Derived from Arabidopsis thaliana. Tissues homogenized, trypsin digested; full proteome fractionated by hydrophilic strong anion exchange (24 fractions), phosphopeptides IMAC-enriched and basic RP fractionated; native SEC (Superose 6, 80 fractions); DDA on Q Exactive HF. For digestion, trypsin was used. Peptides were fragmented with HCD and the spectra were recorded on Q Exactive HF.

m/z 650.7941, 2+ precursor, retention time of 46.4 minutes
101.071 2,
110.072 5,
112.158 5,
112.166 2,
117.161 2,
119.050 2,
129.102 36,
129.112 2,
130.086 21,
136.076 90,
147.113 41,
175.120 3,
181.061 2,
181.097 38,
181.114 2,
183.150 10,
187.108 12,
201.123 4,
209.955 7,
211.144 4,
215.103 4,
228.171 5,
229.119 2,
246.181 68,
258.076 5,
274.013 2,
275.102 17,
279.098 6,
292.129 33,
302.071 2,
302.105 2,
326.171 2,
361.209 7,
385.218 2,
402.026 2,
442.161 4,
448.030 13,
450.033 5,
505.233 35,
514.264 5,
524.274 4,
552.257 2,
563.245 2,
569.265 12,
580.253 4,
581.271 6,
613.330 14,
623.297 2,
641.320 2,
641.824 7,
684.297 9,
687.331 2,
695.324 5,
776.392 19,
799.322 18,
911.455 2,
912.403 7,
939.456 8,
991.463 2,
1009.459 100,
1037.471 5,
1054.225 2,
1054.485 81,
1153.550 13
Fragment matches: 175.12 y1, 569.27 y5, 684.30 y6, 799.32 y7, 912.40 y8, 1009.46 y9, 505.23 y9(2+), 292.13 b2, 275.10 b2-NH3, 326.17 int PLD, 101.07 imm(Q), 129.11 imm(R), 136.08 imm(Y)
Call: YQPLDDSGYSR [near certain]
PTMs: none | Intensity explained: 39% | Bond coverage: 6 of 10 | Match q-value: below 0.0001 | Residues the ladder does not order: Y1-Q2, S7-S10
Another precursor seems to contribute: RVEEVYYDVK (2+), giving 147.11 y1, 246.18 y2, 361.21 y3, 385.22 b3, 514.26 b4, 524.27 y4, 613.33 b5, 687.33 y5, 776.39 b6, 939.46 b7, 1054.49 b8, 1153.55 b9